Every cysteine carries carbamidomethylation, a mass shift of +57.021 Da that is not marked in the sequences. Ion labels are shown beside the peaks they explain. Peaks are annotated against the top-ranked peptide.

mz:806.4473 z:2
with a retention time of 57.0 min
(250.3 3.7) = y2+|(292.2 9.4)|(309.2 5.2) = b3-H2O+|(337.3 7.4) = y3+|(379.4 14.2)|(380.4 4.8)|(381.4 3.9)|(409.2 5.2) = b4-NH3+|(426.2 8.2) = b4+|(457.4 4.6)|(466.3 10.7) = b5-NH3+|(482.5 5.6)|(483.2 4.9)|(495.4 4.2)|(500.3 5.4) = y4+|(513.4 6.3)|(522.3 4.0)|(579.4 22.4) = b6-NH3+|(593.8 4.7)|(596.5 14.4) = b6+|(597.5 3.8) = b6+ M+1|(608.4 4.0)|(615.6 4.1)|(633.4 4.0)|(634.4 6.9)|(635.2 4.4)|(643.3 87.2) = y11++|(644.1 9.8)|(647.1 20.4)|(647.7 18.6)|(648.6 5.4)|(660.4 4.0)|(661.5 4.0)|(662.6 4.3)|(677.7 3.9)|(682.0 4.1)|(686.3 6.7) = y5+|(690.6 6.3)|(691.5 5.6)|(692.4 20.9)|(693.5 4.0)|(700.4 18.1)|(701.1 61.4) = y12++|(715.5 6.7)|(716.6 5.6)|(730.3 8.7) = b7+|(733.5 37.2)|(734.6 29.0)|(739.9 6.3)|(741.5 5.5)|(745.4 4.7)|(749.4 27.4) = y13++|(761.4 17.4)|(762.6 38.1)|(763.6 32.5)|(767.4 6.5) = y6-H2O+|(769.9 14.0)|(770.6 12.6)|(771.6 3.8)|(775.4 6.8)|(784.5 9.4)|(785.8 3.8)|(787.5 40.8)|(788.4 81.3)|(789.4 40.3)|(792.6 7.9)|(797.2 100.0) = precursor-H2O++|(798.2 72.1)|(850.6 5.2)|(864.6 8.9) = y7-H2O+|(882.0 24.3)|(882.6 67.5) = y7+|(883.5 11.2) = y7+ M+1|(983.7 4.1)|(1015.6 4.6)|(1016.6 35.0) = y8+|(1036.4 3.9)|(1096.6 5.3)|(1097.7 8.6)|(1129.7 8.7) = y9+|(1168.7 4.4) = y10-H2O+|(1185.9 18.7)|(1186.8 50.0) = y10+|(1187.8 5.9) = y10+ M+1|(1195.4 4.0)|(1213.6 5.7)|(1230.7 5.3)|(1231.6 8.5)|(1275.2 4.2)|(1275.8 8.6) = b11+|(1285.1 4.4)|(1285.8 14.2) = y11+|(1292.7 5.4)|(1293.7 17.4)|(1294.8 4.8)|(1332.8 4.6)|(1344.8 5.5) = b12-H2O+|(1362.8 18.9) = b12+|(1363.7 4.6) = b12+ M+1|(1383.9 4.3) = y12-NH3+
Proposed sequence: NPDVGLK[+6.0201]PVWYSPK[+6.0201]
Estimated probability: 0.99
Elemental formula: C64[13C]12H114N18O20; Monoisotopic mass: 1610.8859 Da; Share of listed intensity explained: 43%; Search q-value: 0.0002

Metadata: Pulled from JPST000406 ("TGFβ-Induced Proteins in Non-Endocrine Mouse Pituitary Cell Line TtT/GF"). The analysed material came from Mus musculus. Sample conditions: strain: TtT/GF; material: cultured cells; silac mix: vehicle (light) and TGFβ (heavy); fraction: fraction 20. The digest was prepared with trypsin. Measurements were performed with LTQ Orbitrap as the instrument. Low-resolution MS/MS; allow 0.5 m/z on fragment masses.